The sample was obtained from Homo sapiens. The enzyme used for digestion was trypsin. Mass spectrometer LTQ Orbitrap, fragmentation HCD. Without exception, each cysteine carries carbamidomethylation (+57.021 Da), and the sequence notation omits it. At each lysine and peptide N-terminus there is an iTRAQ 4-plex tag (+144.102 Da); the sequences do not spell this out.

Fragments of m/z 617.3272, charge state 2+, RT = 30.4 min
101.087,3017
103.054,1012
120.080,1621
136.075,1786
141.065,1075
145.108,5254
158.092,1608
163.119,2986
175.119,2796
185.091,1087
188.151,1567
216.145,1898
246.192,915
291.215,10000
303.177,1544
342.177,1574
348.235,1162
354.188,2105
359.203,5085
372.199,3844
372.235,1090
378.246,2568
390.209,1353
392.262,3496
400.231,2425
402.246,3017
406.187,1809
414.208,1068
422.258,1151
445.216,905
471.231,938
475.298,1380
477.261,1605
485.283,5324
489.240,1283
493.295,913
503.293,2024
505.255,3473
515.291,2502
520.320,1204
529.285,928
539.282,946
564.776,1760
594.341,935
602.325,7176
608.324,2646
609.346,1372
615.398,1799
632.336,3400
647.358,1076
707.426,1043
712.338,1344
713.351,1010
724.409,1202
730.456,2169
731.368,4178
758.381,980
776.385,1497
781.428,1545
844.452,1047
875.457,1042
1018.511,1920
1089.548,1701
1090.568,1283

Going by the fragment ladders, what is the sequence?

The precursor appears at m/z 617.3272 with charge 2+; its neutral mass is 1232.640 Da.

Reading from the C-terminal end, the y series starts at water plus a proton (19.018):
y1 175.119: +156.101 = R
y3 359.203: +184.084 = perhaps P + S (order unknown)
y(n) 515.291: +156.088 = perhaps R, or G + V (order unknown)
y(n) 602.325: +87.034 = S
y(n) 731.368: +129.043 = E
y(n) 844.452: +113.084 = L/I
y(n) 1018.511: +174.059 = tentatively S + S
Step from the last y ion to MH+: 215.14 = A with the terminal +144.10

b ladder, read from the N-terminal end, beginning with a proton (1.007):
b1 216.145: +215.138 = A with the terminal +144.10
b2 303.177: +87.032 = S
b3 390.209: +87.032 = S
b4 503.293: +113.084 = L/I
b5 632.336: +129.043 = E
b7 776.385: +144.049 = perhaps G + S (order unknown)
b8 875.457: +99.072 = V
How far from the last b ion to MH+ minus water? 340.18 = a gap (residues unknown)

Between the cleavages of b 776.385 and y 515.291, by the precursor mass: 57.02 = G

What the steps support is ASSLESGV[184.084 Da]R; they leave the rest open. Any L could be I.

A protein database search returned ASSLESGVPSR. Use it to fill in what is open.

Gap 184.084 -> PS (184.085)
Calculated mass 1232.648 Da; observed 1232.640 Da.

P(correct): 99%
Explained peaks:
  145.11 cleaved tag
  158.09 y1-NH3
  175.12 y1
  185.09 int(PS)
  188.15 a1
  216.15 b1
  303.18 b2
  342.18 y3-NH3
  359.20 y3
  372.20 b3-H2O
  390.21 b3
  475.30 a4
  485.28 b4-H2O
  503.29 b4
  515.29 y5
  602.33 y6
  608.32 precursor-H2O²⁺
  632.34 b5
  713.35 y7-H2O
  731.37 y7
  758.38 b7-H2O
  776.39 b7
  844.45 y8
  875.46 b8
  1018.51 y10